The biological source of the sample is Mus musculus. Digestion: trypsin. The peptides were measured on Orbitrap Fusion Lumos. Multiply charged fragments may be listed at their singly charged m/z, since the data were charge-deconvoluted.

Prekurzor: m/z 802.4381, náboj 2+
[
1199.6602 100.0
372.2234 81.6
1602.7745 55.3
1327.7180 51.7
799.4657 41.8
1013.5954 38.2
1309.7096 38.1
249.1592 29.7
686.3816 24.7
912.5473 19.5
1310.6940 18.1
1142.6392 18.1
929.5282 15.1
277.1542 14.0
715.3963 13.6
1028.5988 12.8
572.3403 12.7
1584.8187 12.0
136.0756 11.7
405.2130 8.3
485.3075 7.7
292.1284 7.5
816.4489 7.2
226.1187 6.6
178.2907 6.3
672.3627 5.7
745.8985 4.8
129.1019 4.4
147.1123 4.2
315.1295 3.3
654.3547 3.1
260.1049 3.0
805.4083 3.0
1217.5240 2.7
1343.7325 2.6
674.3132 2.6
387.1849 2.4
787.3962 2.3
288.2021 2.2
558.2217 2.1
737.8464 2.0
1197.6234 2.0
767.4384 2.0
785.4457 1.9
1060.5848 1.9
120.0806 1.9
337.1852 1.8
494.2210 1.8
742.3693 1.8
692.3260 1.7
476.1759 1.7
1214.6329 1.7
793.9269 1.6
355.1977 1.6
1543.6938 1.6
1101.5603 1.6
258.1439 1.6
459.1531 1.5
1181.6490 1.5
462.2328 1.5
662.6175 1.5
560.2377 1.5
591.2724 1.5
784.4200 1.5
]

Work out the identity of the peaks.
147.1123,y1 +K
372.2234,y3 +PQ
485.3075,y4 +L
572.3403,y5 +S
686.3816,y6 +N
799.4657,y7 +L
912.5473,y8 +L
1013.5954,y9 +T
1142.6392,y10 +E
1199.6602,y11 +G
1327.7180,y12 +Q
745.8985,y13++ +Y
277.1542,b2 +LY
405.2130,b3 +Q
462.2328,b4 +G
591.2724,b5 +E
692.3260,b6 +T
805.4083,b7 +L
129.1019,y1-H2O
258.1439,y2-NH3
355.1977,y3-NH3
1181.6490,y11-H2O
1309.7096,y12-H2O
1310.6940,y12-NH3
674.3132,b6-H2O
787.3962,b7-H2O
1101.5603,b10-H2O
1214.6329,b11-H2O
249.1592,a2
793.9269,prec-NH3++
226.1187,PQ internal
292.1284,YQ internal
315.1295,QGE internal
136.0756,imm(Y)

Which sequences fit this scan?
LYQGETLLNSLPQK
Estimated confidence: confident, 99%

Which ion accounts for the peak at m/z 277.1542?
Assignment for m/z 277.1542: b2, i.e. the first 2 residues (LY), charge 1+.

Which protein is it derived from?
T-cell surface antigen CD2 (Cd2, P08920), residues 152 to 165.